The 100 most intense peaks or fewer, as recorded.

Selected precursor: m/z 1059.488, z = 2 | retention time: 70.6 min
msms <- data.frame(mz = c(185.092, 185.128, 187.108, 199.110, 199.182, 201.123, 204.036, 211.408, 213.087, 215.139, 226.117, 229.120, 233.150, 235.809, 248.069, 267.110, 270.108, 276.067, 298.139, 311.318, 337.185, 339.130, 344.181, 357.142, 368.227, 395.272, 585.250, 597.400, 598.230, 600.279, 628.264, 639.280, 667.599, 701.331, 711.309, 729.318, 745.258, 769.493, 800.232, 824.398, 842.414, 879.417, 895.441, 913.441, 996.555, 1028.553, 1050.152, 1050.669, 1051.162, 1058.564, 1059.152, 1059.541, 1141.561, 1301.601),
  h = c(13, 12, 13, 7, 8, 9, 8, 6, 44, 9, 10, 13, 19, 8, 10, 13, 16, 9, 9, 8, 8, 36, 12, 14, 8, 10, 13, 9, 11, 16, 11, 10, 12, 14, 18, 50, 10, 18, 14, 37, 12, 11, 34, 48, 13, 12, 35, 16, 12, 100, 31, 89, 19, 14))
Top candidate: FVDEHTLALDC(cam)PDGSVETL
Estimated confidence: highly likely
Close rivals: -
Monoisotopic mass: 2116.9623 Da; Backbone bonds with an ion: 7 of 18; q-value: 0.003; Residues the ladder does not order: F1-H5, L9-D10, P12-E17, T18-L19
Explained peaks: 233.150 = y2 | 628.264 = b5 | 729.318 = b6 | 842.414 = b7 | 913.441 = b8 | 1141.561 = b10 | 1301.601 = b11 | 215.139 = y2-H2O | 344.181 = y3-H2O | 711.309 = b6-H2O | 824.398 = b7-H2O | 895.441 = b8-H2O | 600.279 = a5 | 270.108 = internal PDG | 357.142 = internal PDGS | 585.250 = internal PDGSVE

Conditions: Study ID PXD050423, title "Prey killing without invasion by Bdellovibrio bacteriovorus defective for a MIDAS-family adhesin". Recorded for this sample: organism: Escherichia coli prey with Bdellovibrio bacteriovorus predator; strain: B. bacteriovorus HD100 Δbd0875 on E. coli S17-1; material: empty bdelloplasts enriched by Percoll gradient; genotype: predator deletion of bd0875 (MIDAS adhesin). Proteolysis was carried out with trypsin. The mass spectrometer used was Q Exactive, with HCD as the fragmentation method.